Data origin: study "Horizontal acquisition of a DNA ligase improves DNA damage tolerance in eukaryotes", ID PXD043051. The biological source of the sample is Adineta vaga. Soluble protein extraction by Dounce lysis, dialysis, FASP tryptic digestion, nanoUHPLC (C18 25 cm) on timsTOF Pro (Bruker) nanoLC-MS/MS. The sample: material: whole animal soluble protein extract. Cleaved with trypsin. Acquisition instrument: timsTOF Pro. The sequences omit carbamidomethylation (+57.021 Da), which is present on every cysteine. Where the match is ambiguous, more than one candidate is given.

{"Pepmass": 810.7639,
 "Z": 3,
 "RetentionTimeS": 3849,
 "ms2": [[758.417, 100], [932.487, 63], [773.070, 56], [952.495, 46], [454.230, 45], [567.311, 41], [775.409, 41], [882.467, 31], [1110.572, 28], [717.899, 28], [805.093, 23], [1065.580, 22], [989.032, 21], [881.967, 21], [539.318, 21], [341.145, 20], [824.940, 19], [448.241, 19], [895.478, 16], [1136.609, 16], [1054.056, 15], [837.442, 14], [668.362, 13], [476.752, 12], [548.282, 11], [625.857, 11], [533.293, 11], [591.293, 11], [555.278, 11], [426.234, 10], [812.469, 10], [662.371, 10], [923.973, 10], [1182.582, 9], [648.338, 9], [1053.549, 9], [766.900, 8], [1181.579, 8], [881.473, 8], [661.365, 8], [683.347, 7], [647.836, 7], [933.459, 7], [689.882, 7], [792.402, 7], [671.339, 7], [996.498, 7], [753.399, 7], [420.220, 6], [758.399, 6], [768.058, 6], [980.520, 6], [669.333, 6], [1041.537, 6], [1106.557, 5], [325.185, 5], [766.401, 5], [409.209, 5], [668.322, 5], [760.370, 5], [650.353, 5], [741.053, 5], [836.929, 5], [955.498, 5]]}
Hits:
- LPNDKTNVNGGAIALGHPLGASGTR, 99%
Chemical formula: C103H172N34O34; Calculated mass: 2429.2775 Da; Bonds covered: 16 of 24; Precursor neutral mass: 2429.270 Da; Order not shown by the fragments: P2-N3, D4-T6, N7-V8, G20-A21, S22-R25
Explained peaks:
  325.19 b3
  420.22 y4
  426.23 int PLGAS
  448.24 y9^2
  476.75 y10^2
  533.29 y11^2
  548.28 y6
  591.29 b12^2
  647.84 b13^2
  648.34 b13^2 isotope
  661.37 y7
  683.35 b14^2
  717.90 y16^2
  758.42 y8
  766.40 y17-NH3^2
  766.90 y17-NH3^2 isotope
  773.07 y24^3
  805.09 precursor-NH3^3
  836.93 b17^2
  881.47 y19^2
  882.47 b8
  895.48 y9
  952.50 y10
  996.50 b9
  1053.55 b10
  1065.58 y11
  1110.57 b11
  1136.61 y12
  1181.58 b12
  1182.58 b12 isotope